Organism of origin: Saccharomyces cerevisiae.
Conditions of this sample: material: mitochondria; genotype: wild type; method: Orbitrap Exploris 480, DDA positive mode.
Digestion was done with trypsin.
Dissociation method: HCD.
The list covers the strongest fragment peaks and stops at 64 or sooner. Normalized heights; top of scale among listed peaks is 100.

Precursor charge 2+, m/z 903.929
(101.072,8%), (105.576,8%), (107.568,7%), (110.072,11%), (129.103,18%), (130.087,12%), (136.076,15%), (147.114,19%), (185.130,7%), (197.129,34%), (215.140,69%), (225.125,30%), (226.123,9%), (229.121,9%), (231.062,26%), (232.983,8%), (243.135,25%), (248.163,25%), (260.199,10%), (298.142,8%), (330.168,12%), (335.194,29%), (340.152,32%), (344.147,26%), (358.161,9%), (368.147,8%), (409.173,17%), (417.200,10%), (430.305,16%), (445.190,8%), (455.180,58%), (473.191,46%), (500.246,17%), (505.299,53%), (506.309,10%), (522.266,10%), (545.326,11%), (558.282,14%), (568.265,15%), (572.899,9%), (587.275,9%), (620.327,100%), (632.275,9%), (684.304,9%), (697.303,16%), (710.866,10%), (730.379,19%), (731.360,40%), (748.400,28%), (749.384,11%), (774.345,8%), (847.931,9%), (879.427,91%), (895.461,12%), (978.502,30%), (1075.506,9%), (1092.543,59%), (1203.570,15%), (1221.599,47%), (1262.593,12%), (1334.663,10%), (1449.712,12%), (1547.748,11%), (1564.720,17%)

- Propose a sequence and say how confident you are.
    EIDDLENVMQN(deam)GLSTK	99%

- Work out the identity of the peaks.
  620.327 = y6; 879.427 = y8; 215.140 = a2; 1092.543 = y10; 455.180 = b4-H2O; 505.299 = y5; 1221.599 = y11; 473.191 = b4; 731.360 = y7-NH3; 340.152 = b3-H2O; 978.502 = y9; 225.125 = b2-H2O; 335.194 = y3; 748.400 = y7; 344.147 = internal IDD; 231.062 = internal DD; 248.163 = y2; 243.135 = b2; 147.114 = y1; 730.379 = y7-H2O; 129.103 = y1-H2O; 1564.720 = y14; 697.303 = b6-H2O; 568.265 = b5-H2O; 1203.570 = y11-H2O; 330.168 = a3; 1449.712 = y13; 130.087 = y1-NH3; 1334.663 = y12; 229.121 = internal ID; 358.161 = b3; 1075.506 = y10-NH3; 774.345 = y14-NH3^2+; 101.072 = imm Q

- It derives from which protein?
  Intermediate cleaving peptidase 55 (ICP55, P40051), residues 487 to 502.

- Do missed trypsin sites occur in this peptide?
  None were missed.